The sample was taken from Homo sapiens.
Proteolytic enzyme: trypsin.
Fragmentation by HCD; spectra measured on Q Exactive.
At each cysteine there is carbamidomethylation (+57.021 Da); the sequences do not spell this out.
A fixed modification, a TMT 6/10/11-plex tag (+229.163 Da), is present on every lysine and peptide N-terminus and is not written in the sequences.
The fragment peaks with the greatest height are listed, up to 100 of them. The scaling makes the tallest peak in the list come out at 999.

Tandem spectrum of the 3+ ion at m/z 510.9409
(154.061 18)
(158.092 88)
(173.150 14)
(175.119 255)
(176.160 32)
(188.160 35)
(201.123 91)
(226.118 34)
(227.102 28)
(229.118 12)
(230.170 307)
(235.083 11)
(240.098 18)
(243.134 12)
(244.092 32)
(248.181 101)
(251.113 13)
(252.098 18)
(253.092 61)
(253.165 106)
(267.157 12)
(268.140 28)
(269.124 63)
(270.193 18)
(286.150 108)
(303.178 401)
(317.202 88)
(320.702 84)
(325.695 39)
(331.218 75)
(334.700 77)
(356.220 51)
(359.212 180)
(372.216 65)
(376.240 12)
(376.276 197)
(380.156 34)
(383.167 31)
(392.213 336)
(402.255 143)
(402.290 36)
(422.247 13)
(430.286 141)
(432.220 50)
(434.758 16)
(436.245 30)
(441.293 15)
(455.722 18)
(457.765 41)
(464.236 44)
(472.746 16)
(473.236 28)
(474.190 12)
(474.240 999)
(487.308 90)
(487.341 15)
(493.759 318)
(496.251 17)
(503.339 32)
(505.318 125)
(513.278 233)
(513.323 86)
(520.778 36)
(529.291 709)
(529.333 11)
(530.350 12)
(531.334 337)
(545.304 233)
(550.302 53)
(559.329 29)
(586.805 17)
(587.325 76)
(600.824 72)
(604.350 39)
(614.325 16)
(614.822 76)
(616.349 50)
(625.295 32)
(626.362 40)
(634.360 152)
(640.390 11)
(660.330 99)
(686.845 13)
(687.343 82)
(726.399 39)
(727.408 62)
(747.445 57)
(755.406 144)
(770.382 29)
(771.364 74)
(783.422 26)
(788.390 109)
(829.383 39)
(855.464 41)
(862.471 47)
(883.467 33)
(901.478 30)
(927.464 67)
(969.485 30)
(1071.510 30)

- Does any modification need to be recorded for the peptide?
  No, there is none to report.

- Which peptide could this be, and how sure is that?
  EDIRQDLEQR (prob. 0.99)

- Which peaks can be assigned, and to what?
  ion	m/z
y1-NH3	158.092
y1	175.119
DI-CO internal	201.123
DI internal	229.118
tag ion	230.170
LE internal	243.134
QD internal	244.092
IR internal	270.193
y2-NH3	286.150
y2	303.178
a1	331.218
b1	359.212
b4++	372.216
y3	432.220
b5++	436.245
y7-NH3++	464.236
y7++	472.746
b2	474.240
b6++	493.759
DIRQ internal	513.278
y8-NH3++	520.778
y8++	529.291
y4	545.304
b7++	550.302
a3	559.329
y9++	586.805
b3	587.325
b8++	614.822
y5	660.330
b4-NH3	726.399
y6-H2O	770.382
y6-NH3	771.364
y6	788.390
y7-NH3	927.464
b6-NH3	969.485

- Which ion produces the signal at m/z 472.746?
  Identity of m/z 472.746: y7++ - the last 7 residues (RQDLEQR), charge 2+.